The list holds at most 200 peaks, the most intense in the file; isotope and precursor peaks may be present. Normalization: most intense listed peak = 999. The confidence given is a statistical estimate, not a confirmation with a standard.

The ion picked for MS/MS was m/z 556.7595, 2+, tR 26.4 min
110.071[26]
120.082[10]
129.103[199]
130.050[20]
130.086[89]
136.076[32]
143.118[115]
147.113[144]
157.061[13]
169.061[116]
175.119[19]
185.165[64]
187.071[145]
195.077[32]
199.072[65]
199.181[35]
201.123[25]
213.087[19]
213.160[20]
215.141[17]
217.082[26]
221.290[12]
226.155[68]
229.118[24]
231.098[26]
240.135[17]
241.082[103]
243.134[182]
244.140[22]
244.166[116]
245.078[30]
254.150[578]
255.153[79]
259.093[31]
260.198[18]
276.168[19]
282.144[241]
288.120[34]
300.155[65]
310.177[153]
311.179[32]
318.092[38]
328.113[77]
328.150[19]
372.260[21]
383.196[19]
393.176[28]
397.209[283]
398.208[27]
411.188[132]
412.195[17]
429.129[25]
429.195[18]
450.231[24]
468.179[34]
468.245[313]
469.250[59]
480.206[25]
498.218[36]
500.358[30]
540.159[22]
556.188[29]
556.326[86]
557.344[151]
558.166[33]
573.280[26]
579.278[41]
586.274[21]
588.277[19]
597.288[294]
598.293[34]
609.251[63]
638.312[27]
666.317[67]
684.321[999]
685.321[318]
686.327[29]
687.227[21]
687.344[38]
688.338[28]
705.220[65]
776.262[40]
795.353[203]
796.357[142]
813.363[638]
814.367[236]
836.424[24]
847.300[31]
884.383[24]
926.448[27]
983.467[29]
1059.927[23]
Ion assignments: 147.113 -> y1, 310.177 -> y2, 397.209 -> y3, 468.245 -> y4, 597.288 -> y5, 684.321 -> y6, 813.363 -> y7, 926.448 -> y8, 983.467 -> y9, 187.071 -> b2, 300.155 -> b3, 429.195 -> b4, 129.103 -> y1-H2O, 130.086 -> y1-NH3, 450.231 -> y4-H2O, 579.278 -> y5-H2O, 795.353 -> y7-H2O, 169.061 -> b2-H2O, 282.144 -> b3-H2O, 411.188 -> b4-H2O, 498.218 -> b5-H2O, 199.072 -> internal ES-H2O, 215.141 -> internal IE-CO, 217.082 -> internal ES, 243.134 -> internal IE, 288.120 -> internal SQ(deam)A, 136.076 -> imm. Y, 244.140 -> internal IE 13C, 311.179 -> y2 13C, 398.208 -> y3 13C, 412.195 -> b4-H2O 13C, 469.250 -> y4 13C, 598.293 -> y5 13C, 685.321 -> y6 13C, 686.327 -> y6 13C2, 796.357 -> y7-H2O 13C, 814.367 -> y7 13C
Possible peptides:
* EGIESQ(deam)ASYK | 99%
Modifications: deamidation on Q6; Elemental formula: C47H73N11O20; Calculated mass: 1111.5033 Da; Mass error: +1.0 ppm; Matched intensity: 67%; Neutral mass: 1111.504 Da

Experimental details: The sample derives from Homo sapiens. Enzyme: trypsin. Method used for fragmentation: HCD.